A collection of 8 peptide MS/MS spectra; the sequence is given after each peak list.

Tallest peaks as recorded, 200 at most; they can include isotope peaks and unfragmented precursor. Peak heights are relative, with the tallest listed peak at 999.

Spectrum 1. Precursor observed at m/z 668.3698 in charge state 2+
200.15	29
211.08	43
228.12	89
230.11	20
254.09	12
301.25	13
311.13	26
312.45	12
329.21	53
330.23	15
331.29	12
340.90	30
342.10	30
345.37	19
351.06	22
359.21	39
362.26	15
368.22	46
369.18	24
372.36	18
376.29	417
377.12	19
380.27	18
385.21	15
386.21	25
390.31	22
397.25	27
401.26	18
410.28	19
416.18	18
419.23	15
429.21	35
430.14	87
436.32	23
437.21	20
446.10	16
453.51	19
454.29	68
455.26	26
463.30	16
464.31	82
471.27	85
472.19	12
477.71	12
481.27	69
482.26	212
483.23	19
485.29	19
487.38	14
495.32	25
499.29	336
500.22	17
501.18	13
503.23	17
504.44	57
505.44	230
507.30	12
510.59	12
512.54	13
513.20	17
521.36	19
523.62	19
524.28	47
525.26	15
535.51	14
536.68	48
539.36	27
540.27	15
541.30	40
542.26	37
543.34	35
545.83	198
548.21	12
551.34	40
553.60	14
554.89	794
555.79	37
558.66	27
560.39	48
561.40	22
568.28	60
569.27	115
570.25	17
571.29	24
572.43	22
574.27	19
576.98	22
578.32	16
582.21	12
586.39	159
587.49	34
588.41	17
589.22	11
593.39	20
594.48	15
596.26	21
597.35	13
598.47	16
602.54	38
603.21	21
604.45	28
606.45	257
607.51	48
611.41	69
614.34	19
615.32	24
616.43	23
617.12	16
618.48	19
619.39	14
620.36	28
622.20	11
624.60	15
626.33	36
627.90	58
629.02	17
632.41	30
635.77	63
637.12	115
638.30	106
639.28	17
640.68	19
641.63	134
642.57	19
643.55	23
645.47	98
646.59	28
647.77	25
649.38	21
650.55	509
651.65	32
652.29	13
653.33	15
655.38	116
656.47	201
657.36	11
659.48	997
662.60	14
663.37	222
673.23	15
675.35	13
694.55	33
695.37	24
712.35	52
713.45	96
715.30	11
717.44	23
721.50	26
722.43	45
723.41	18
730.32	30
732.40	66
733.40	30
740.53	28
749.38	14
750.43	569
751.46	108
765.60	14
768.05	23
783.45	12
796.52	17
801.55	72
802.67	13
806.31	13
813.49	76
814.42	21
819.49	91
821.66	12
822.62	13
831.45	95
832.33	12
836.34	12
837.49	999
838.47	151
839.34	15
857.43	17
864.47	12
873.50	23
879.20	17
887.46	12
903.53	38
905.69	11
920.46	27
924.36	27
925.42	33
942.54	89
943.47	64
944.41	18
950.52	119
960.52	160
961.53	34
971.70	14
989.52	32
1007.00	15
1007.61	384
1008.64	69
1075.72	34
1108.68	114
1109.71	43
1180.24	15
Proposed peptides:
1) NLTGLSSGTEK[TMT6plex]	confident, 99%
Peak assignments:
a2	200.15
b2-NH3	211.08
b2	228.12
b3-H2O	311.13
b3	329.21
b4-H2O	368.22
y1	376.29
y1 iso1	377.12
b4	386.21
b5-NH3	482.26
b5-NH3 iso1	483.23
b5	499.29
b5 iso1	500.22
y2	505.44
y9-H2O^2	545.83
y9^2	554.89
b6-H2O	568.28
b6-NH3	569.27
b6-NH3 iso1	570.25
b6	586.39
b6 iso1	587.49
y3	606.45
y3 iso1	607.51
y4-H2O	645.47
y4-H2O iso1	646.59
b7-H2O	655.38
precursor-H2O^2	659.48
y4	663.37
b8-H2O	712.35
b8-NH3	713.45
b8	730.32
y5-H2O	732.40
y5	750.43
y5 iso1	751.46
b9-H2O	813.49
y6-H2O	819.49
b9	831.45
b9 iso1	832.33
y6	837.49
y6 iso1	838.47
b10-H2O	942.54
y7	950.52
b10	960.52
b10 iso1	961.53
y8	1007.61
y8 iso1	1008.64
y9	1108.68
y9 iso1	1109.71

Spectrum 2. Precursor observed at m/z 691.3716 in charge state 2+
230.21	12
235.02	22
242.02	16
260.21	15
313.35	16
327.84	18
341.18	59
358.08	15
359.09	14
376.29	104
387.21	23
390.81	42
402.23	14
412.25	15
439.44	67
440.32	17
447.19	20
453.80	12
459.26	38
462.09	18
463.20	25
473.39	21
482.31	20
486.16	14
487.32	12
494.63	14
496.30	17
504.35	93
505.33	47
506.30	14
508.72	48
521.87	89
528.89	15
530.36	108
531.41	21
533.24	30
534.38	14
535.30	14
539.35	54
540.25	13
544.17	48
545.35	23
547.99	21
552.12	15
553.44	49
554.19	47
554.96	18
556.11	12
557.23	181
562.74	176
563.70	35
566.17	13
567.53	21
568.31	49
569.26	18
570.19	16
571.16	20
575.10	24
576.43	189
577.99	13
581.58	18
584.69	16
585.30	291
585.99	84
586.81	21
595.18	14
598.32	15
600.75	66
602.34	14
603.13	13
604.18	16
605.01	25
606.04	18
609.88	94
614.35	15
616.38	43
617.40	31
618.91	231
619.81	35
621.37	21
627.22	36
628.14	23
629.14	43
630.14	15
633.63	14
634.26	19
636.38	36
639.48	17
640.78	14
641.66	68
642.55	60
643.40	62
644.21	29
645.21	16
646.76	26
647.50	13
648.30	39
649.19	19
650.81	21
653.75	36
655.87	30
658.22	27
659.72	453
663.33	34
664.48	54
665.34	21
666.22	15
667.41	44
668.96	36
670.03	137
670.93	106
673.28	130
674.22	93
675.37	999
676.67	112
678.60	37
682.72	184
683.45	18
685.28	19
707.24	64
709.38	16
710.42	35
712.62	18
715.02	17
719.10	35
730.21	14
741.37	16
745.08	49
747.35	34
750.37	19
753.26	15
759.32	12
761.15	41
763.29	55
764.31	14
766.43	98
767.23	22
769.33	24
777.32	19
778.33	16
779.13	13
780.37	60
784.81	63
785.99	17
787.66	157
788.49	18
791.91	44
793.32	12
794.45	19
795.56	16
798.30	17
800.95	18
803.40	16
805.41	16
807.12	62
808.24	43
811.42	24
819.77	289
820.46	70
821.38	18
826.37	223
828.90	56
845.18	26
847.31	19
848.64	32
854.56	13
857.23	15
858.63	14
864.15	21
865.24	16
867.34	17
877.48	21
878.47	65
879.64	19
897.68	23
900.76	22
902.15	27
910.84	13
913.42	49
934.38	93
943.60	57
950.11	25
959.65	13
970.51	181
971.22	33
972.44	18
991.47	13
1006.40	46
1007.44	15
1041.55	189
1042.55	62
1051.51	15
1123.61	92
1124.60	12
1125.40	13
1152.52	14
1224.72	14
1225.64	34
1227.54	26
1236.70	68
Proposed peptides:
1) VIQAGM[Oxidation]FDQK[TMT6plex]	confident, 99%
Peak assignments:
b3	341.18
y1	376.29
y2	504.35
y8-H2O^2	576.43
y8^2	585.30
b6	616.38
precursor-H2O^2	682.72
b7	763.29
b7 iso1	764.31
y4	766.43
y4 iso1	767.23
b8	878.47
b8 iso1	879.64
y5	913.42
y6	970.51
b9	1006.40
b9 iso1	1007.44
y7	1041.55
y7 iso1	1042.55

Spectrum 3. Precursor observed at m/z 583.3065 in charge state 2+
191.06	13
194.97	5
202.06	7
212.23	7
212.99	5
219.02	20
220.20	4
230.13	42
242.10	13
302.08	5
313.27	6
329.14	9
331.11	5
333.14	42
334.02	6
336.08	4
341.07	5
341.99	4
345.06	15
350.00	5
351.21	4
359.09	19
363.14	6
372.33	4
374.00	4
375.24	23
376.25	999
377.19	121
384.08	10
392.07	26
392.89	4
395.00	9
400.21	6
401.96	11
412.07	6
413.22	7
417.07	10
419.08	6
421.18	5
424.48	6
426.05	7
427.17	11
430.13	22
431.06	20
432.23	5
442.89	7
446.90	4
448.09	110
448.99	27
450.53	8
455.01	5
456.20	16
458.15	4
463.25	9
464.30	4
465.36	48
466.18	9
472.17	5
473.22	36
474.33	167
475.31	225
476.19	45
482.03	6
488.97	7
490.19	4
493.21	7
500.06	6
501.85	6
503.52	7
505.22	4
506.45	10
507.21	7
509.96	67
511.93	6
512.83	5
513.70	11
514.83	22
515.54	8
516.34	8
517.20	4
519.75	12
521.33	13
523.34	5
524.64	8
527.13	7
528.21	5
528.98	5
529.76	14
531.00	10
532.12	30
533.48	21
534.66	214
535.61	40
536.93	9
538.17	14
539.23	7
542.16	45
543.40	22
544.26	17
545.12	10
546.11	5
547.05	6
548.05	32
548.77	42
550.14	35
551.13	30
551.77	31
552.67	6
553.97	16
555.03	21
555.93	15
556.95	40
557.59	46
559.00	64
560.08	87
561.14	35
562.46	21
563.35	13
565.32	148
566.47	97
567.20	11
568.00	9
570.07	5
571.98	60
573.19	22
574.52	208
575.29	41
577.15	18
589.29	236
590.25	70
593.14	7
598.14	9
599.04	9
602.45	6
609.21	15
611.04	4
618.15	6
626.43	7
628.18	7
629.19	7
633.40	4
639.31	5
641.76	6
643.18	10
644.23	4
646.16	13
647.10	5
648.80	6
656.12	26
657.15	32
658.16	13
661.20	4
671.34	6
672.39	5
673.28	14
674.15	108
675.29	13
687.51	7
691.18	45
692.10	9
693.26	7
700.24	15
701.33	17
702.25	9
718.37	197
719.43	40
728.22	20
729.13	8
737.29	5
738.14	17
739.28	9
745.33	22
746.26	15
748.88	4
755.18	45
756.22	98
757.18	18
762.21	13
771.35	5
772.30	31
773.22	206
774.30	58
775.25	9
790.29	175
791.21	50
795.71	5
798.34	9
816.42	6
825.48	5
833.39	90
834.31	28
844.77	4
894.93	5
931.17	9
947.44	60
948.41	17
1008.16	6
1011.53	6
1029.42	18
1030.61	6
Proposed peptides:
1) FANDENVK[TMT6plex]	confident, 99%
Peak assignments:
b2	219.02
b3	333.14
y1	376.25
y1 iso1	377.19
b4-H2O	430.13
b4	448.09
b4 iso1	448.99
y6^2	474.33
y2	475.31
y2 iso1	476.19
b5-NH3	560.08
b5-NH3 iso1	561.14
precursor-H2O^2	574.52
y3	589.29
y3 iso1	590.25
b6-NH3	674.15
b6-NH3 iso1	675.29
b6	691.18
b6 iso1	692.10
y4	718.37
y4 iso1	719.43
b7-H2O	772.30
b7-NH3	773.22
b7-NH3 iso1	774.30
b7	790.29
b7 iso1	791.21
y5	833.39
y5 iso1	834.31
y6	947.44
y6 iso1	948.41

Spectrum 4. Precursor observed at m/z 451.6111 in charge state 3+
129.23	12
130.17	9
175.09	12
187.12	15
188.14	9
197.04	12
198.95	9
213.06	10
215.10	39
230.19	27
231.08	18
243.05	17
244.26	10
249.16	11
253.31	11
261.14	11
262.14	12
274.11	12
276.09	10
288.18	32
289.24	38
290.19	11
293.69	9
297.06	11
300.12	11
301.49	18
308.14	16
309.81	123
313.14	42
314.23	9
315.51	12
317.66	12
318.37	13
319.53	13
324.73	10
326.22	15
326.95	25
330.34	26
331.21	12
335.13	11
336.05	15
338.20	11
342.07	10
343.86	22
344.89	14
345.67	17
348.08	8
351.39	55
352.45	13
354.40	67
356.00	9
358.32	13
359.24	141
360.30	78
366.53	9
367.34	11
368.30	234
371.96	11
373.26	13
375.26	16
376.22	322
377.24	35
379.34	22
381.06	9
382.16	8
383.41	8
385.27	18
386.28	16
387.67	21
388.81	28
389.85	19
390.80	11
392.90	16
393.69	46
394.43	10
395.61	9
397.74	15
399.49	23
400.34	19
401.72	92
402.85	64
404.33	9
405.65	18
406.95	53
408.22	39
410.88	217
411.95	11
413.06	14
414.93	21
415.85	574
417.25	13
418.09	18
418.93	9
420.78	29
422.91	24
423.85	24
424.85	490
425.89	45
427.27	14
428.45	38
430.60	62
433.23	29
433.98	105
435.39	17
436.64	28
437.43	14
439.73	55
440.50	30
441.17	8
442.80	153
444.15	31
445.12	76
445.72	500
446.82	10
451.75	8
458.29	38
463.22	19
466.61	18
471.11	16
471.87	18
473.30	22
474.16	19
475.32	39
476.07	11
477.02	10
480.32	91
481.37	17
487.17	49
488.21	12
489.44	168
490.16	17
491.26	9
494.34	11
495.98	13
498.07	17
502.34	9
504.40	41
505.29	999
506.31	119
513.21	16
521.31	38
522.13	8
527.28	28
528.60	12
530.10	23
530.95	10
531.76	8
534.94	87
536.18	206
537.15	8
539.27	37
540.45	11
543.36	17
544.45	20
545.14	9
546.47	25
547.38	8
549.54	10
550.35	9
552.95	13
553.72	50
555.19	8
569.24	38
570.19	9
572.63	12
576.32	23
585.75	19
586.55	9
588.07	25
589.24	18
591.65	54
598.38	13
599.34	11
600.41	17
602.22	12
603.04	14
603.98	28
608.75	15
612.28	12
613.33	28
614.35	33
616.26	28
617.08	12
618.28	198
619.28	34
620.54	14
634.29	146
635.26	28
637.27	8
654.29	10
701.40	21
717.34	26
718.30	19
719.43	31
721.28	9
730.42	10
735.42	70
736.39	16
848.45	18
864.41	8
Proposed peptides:
1) FK[TMT6plex]ETIEK[TMT6plex]	probable, 90%
Peak assignments:
y3^2	309.81
y1-NH3 or b4-H2O^2	359.24
b4^2	368.30
y1	376.22
y1 iso1	377.24
b5-H2O^2 or y5-H2O^2	415.85
y5^2 or b5^2	424.85
precursor-H2O^3	445.72
b6-H2O^2	480.32
b6^2	489.44
y2 or b2	505.29
y3	618.28
y3 iso1	619.28
b3	634.29
b3 iso1	635.26
y4	719.43
b4	735.42
b4 iso1	736.39

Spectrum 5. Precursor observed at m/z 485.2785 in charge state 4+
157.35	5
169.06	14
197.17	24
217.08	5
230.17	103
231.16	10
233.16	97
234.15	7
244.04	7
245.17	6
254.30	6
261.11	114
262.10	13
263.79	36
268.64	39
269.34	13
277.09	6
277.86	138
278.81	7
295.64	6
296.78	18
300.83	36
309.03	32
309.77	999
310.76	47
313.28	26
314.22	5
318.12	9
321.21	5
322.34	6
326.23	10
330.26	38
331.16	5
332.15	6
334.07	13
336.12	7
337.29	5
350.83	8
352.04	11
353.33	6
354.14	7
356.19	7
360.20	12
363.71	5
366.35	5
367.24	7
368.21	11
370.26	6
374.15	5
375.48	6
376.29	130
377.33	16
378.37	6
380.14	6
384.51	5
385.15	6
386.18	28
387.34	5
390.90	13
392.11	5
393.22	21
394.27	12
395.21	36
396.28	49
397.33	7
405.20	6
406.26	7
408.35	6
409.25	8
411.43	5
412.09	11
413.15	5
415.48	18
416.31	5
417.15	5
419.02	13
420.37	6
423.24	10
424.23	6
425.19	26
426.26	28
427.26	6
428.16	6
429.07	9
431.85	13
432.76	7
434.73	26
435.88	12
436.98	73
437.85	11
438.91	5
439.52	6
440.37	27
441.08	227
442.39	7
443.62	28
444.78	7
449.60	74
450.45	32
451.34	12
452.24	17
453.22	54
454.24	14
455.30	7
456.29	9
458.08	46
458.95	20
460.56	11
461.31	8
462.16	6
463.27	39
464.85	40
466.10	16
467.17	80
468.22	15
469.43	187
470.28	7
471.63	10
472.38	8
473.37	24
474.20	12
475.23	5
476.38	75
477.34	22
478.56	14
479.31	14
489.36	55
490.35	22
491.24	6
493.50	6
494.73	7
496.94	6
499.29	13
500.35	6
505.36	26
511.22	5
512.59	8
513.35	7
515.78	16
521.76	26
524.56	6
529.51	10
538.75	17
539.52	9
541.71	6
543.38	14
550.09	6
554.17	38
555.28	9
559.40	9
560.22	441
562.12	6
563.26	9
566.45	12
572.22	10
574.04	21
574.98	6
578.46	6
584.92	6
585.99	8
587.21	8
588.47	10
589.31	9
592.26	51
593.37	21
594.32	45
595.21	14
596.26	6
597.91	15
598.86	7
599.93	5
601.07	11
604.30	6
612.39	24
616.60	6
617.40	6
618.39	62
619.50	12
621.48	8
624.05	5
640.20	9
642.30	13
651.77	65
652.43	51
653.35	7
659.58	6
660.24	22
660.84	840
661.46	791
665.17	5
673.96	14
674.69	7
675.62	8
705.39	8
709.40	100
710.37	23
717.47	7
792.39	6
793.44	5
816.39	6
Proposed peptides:
1) M[Oxidation]IK[TMT6plex]PFFHSLSEK[TMT6plex]	confident, 99%
Peak assignments:
a2	233.16
b2	261.11
b3^2	309.77
y1	376.29
y1 iso1	377.33
y9^3	441.08
y10^3	560.22
y3	592.26
y3 iso1	593.37
y8^2	612.39
b3	618.39
b3 iso1	619.50
y9^2	660.84

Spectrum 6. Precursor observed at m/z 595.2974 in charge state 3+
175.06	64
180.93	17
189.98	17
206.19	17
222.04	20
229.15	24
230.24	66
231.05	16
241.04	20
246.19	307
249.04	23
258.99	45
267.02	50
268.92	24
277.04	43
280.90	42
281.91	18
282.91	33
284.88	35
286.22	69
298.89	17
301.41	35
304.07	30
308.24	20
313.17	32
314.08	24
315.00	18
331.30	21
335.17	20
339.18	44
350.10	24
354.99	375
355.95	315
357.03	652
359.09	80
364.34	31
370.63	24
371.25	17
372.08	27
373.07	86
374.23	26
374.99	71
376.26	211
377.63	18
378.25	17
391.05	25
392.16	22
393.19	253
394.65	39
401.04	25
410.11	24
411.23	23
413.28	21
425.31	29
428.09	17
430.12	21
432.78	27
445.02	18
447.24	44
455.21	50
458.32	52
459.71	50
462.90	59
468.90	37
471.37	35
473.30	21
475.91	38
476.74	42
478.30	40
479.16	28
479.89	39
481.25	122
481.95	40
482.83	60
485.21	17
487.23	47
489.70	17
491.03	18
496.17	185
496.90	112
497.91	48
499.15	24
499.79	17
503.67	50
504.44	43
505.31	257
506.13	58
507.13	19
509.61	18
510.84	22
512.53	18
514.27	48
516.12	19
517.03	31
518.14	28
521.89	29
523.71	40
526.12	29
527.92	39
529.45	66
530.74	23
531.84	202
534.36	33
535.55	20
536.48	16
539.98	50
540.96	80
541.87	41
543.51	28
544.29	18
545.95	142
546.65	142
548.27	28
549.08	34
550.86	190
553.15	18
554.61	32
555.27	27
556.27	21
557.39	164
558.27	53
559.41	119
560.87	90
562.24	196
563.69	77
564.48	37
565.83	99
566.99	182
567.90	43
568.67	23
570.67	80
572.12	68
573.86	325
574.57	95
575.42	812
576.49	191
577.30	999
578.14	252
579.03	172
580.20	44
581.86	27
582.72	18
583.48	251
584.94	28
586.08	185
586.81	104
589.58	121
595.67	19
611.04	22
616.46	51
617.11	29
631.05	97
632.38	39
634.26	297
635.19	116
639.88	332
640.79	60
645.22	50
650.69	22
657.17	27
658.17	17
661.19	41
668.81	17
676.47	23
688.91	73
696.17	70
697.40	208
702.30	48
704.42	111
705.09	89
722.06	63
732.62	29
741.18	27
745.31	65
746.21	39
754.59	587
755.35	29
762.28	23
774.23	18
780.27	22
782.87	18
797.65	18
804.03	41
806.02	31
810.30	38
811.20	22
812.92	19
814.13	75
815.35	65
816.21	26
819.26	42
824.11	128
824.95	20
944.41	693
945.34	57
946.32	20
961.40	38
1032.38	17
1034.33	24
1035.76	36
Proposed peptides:
1) M[Oxidation]ENDESAK[TMT6plex]EEK[TMT6plex]	confident, 99%
Peak assignments:
b2	277.04
y5^3	354.99
b3-H2O	373.07
b3-H2O iso1	374.23
y1	376.26
b3	391.05
y2	505.31
y5^2	531.84
y10^3	546.65
y6^2	575.42
precursor-H2O^3	589.58
y3	634.26
y7^2	639.88
y8^2	697.40
b10^2	705.09
y9^2	754.59

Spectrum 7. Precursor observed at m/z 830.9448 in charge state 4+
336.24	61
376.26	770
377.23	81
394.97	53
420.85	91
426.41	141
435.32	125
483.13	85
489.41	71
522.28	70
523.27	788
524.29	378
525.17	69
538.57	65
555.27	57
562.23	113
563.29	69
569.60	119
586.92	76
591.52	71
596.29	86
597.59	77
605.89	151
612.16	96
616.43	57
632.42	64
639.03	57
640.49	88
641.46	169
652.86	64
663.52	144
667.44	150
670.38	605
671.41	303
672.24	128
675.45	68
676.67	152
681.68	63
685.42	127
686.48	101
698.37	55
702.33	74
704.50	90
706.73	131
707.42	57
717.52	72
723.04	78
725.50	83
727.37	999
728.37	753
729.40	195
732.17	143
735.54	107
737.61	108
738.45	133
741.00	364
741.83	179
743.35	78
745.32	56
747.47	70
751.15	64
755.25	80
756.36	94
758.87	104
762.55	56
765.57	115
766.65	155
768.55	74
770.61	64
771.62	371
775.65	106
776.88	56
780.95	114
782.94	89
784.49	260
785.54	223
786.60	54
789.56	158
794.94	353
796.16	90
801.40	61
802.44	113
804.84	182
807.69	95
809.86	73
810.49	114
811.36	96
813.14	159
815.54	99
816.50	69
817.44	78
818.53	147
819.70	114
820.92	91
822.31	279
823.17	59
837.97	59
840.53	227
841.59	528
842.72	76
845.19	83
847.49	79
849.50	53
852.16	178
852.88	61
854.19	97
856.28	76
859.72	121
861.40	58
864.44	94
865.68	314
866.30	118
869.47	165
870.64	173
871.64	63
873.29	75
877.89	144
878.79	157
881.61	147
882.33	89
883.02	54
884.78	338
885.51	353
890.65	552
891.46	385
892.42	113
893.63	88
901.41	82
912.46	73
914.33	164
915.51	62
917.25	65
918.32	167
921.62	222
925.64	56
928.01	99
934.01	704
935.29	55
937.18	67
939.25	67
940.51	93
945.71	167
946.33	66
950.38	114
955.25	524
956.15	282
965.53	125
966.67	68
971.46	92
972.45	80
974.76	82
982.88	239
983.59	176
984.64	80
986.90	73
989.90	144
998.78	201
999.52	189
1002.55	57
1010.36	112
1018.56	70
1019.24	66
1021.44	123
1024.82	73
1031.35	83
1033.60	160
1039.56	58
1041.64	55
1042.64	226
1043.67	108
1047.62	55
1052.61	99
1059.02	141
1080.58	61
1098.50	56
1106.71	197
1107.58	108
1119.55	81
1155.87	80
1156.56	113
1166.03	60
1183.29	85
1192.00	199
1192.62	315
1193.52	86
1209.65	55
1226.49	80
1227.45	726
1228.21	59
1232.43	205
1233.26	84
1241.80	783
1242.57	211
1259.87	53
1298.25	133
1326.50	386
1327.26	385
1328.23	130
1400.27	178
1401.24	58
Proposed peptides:
1) RTGPAATTLPDGAAAESLVESSEVAVIGFFK[TMT6plex]	confident, 99%
Peak assignments:
y1	376.26
y1 iso1	377.23
b9^2	435.32
b5	483.13
y2	523.27
y3	670.38
y3 iso1	671.41
y4	727.37
b16^2	741.00
b8	756.36
y12^2	771.62
b17^2	784.49
y5	840.53
b9	869.47
b19^2	890.65
b20^2	955.25
b21^2	998.78
b23^2	1106.71
b13	1209.65
b28^2	1326.50

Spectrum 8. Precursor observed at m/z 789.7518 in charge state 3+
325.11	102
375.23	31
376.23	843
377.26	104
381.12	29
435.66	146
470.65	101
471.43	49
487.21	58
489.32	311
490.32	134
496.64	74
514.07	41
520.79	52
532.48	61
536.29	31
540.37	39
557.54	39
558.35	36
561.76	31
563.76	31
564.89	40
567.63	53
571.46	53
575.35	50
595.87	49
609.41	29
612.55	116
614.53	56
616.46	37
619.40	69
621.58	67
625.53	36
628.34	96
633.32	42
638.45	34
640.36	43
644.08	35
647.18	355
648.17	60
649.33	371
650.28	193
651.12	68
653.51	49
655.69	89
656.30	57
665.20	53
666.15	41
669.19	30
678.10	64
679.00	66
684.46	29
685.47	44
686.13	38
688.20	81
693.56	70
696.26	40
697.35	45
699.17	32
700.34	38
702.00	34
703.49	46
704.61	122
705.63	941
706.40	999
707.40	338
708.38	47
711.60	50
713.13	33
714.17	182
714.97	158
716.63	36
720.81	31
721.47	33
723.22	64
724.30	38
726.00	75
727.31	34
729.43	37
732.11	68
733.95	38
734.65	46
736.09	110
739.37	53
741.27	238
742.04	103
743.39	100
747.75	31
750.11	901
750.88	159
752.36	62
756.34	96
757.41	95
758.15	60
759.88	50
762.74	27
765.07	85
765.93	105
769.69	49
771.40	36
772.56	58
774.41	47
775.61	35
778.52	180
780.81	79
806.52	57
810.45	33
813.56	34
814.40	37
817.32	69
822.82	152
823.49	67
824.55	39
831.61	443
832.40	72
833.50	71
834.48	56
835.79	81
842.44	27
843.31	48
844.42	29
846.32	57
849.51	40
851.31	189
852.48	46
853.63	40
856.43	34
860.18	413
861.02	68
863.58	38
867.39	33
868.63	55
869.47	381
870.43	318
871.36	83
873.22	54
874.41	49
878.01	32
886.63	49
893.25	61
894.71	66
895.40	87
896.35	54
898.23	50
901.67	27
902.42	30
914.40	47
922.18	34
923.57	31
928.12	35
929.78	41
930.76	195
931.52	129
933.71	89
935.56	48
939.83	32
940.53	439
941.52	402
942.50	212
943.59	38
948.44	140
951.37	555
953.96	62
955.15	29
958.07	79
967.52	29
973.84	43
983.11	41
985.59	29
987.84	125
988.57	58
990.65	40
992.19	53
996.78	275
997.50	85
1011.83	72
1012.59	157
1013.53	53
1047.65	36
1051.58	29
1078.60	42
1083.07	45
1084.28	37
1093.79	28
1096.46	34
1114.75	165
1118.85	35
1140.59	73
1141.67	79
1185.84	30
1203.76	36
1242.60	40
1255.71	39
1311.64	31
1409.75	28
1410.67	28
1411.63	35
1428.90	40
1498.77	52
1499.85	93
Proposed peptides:
1) VLTAEELNAAQTSVAYGC[Carbamidomethyl]IK[TMT6plex]	confident, 99%
Peak assignments:
y3^2	325.11
y1	376.23
y1 iso1	377.26
y2	489.32
y2 iso1	490.32
b12-H2O^2	612.55
y3	649.33
y3 iso1	650.28
y4	706.40
y4 iso1	707.40
y11^2 or b14^2	714.17
b15^2	750.11
b7	756.34
b16^2	831.61
b17^2	860.18
y5	869.47
y6	940.53
b19^2	996.78
b10	1012.59
b10 iso1	1013.53
b11	1140.59
b15	1498.77

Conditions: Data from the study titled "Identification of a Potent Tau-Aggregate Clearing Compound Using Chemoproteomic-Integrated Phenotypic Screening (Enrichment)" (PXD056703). Source species: Homo sapiens. Sample conditions: strain: SH-SY5Y; material: cell lysate; extract: streptavidin enrichment of probe-labelled proteins. The peptides result from digestion with trypsin. MS/MS on Orbitrap Fusion Lumos, fragmentation by CID. Fragment m/z values are accurate only to about 0.5.